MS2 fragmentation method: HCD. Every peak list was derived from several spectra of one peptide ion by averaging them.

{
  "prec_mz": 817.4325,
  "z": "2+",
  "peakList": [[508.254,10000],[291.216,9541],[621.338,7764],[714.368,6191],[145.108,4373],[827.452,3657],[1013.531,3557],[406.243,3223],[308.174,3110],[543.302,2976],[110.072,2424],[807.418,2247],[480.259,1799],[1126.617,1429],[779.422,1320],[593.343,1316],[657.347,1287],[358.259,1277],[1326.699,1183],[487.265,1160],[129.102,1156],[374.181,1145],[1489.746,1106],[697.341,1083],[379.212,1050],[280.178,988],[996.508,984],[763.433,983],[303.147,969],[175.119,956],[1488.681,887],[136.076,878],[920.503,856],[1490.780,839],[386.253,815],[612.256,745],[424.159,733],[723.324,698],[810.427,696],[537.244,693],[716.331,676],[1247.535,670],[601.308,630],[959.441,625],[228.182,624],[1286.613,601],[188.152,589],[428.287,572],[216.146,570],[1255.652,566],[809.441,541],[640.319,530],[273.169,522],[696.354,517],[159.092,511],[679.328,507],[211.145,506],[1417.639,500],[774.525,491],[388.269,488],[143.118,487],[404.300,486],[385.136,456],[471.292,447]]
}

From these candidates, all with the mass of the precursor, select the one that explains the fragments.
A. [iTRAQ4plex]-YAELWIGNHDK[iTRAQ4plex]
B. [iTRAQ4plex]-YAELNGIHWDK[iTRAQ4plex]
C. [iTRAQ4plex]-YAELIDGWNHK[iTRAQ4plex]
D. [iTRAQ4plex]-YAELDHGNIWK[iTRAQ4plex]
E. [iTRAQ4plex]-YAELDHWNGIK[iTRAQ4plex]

The answer is [iTRAQ4plex]-YAELWIGNHDK[iTRAQ4plex], option A.

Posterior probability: 99%
What each peak is: 291.216 -> y1; 406.243 -> y2; 543.302 -> y3; 657.347 -> y4; 714.368 -> y5; 827.452 -> y6; 1013.531 -> y7; 1126.617 -> y8; 1255.652 -> y9; 1326.699 -> y10; 308.174 -> b1; 379.212 -> b2; 508.254 -> b3; 621.338 -> b4; 807.418 -> b5; 920.503 -> b6; 640.319 -> y4-17; 696.354 -> y5-18; 697.341 -> y5-17; 809.441 -> y6-18; 810.427 -> y6-17; 996.508 -> y7-17; 280.178 -> a1; 480.259 -> a3; 593.343 -> a4; 779.422 -> a5; 424.159 -> int. GNHD; 110.072 -> imm H; 136.076 -> imm Y; 159.092 -> imm W; 145.108 -> intact tag